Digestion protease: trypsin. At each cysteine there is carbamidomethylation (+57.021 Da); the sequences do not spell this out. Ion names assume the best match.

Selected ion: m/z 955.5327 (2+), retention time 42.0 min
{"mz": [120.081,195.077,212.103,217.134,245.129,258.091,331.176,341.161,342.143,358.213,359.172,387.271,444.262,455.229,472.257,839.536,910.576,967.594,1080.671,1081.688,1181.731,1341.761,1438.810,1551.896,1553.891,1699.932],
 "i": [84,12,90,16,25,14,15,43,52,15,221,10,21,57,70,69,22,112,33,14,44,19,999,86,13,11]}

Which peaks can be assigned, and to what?
120.081: imm F | 195.077: b2-NH3+ | 212.103: b2+ | 217.134: int. PF-CO | 245.129: int. PF | 258.091: int. PC | 331.176: a3+ | 341.161: b3-H2O+ | 342.143: b3-NH3+ | 358.213: int. PFL | 359.172: b3+ | 387.271: y3+ | 444.262: a4+ | 455.229: b4-NH3+ | 472.257: b4+ | 839.536: y7+ | 910.576: y8+ | 967.594: y9+ | 1080.671: y10+ | 1181.731: y11+ | 1341.761: y12+ | 1438.810: y13+ | 1551.896: y14+

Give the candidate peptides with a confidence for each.
NPFLPCTLGAPLIEVLR, probability 99%